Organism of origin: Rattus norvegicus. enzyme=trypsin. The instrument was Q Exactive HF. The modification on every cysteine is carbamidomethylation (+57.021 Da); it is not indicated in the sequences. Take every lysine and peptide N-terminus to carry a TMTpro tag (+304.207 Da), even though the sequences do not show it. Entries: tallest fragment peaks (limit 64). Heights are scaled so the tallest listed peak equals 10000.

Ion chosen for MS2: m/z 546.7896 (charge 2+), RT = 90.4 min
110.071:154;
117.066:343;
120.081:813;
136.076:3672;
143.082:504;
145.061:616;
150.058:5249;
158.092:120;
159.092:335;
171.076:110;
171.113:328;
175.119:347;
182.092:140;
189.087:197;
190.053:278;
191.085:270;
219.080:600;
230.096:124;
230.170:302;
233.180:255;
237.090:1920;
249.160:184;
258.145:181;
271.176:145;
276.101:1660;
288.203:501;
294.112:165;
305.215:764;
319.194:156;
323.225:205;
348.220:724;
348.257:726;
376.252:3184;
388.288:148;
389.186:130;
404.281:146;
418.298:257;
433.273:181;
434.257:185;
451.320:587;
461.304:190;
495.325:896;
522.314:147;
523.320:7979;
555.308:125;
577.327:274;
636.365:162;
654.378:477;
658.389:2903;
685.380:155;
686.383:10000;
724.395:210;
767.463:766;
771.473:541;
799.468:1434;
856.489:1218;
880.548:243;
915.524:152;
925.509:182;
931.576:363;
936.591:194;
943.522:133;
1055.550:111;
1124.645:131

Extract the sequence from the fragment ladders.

At charge 2+, a precursor m/z of 546.7896 gives a neutral mass of 1091.565 Da.

Take water plus a proton (19.018) as the start and read the y series from the C-terminus:
y1 150.058: +131.040 = M
y2 237.090: +87.032 = S
y3 294.112: +57.022 = G
The last y ion falls 798.46 short of MH+, which corresponds to a stretch of undetermined residues

In the b series, reading runs from the N-terminus and begins at a proton (1.007):
b1 376.252: +375.245 = A with the terminal +304.21
b2 523.320: +147.068 = F
b3 686.383: +163.063 = Y
b4 799.468: +113.085 = L/I
b5 856.489: +57.021 = G
b6 943.522: +87.033 = S
Spacing between the final b ion and MH+ minus water: 131.04 = M

The sequence assigned to this spectrum is AFYLGSM, and its computed mass is 1091.565 Da. Note that the steps do not separate L from I.

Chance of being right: 98%
Peaks accounted for:
y1: 150.058
y2: 237.090
y3: 294.112
b1: 376.252
b2: 523.320
b3: 686.383
b4: 799.468
b5: 856.489
b6: 943.522
y2-H2O: 219.080
y3-H2O: 276.101
y4-H2O: 389.186
b6-H2O: 925.509
a1: 348.257
a2: 495.325
a3: 658.389
a4: 771.473
a6: 915.524
int GS-CO: 117.066
int GS: 145.061
int LG: 171.113
int LGS: 258.145
imm F: 120.081
imm Y: 136.076
cleaved tag: 305.215